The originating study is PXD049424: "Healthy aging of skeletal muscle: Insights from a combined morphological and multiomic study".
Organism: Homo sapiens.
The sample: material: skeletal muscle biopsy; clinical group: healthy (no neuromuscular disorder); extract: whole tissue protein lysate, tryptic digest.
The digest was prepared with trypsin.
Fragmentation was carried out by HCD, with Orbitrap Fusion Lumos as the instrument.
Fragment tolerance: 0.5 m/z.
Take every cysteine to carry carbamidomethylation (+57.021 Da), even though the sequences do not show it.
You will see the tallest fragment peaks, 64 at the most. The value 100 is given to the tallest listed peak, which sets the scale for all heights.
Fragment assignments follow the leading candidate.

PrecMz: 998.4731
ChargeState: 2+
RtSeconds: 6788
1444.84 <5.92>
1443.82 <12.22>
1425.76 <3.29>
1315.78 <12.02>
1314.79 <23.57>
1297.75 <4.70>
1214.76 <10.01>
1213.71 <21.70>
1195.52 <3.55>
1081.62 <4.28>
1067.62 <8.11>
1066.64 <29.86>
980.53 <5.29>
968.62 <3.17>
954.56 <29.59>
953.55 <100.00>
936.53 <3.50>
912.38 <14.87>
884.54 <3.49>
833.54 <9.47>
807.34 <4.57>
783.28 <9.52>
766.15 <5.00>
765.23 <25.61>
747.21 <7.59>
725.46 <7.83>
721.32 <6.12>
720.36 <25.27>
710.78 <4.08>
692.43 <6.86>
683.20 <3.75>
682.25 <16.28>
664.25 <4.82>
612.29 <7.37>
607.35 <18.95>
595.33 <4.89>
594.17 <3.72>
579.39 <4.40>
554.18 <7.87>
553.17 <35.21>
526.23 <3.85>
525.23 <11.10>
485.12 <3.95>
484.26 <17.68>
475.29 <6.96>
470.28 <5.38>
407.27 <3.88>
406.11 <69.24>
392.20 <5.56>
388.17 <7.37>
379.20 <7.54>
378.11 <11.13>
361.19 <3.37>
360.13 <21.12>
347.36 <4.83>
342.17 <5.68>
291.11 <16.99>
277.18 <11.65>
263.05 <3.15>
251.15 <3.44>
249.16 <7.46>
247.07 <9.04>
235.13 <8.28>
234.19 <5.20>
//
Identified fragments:
234.19 → y2 +SK
347.36 → y3 +I
484.26 → y4 +H
612.29 → y5 +Q
725.46 → y6 +L
953.55 → y8 +PM
1066.64 → y9 +L
1213.71 → y10 +F
607.35 → y10^2
1314.79 → y11 +T
1443.82 → y12 +E
291.11 → b2 +[Formyl]-MM
406.11 → b3 +D
553.17 → b4 +F
682.25 → b5 +E
783.28 → b6 +T
595.33 → y5-NH3
936.53 → y8-NH3
1297.75 → y11-NH3
1425.76 → y12-H2O
388.17 → b3-H2O
664.25 → b5-H2O
765.23 → b6-H2O
912.38 → b7-H2O
263.05 → a2
378.11 → a3
525.23 → a4
407.27 → b3 isotope
485.12 → y4 isotope
554.18 → b4 isotope
683.20 → b5 isotope
766.15 → b6-H2O isotope
954.56 → y8 isotope
1067.62 → y9 isotope
1214.76 → y10 isotope
1315.78 → y11 isotope
1444.84 → y12 isotope
Sequence: [Formyl]-MMDFETFLPMLQHISK
Probability correct: 90%
Formula: C90H138N20O25S3
Error: +0.6 ppm
Matched intensity: 75%
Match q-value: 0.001
Organism: Homo sapiens
Measured neutral mass: 1994.932 Da
Order not shown by the fragments: M1-M2, P9-M10, S15-K16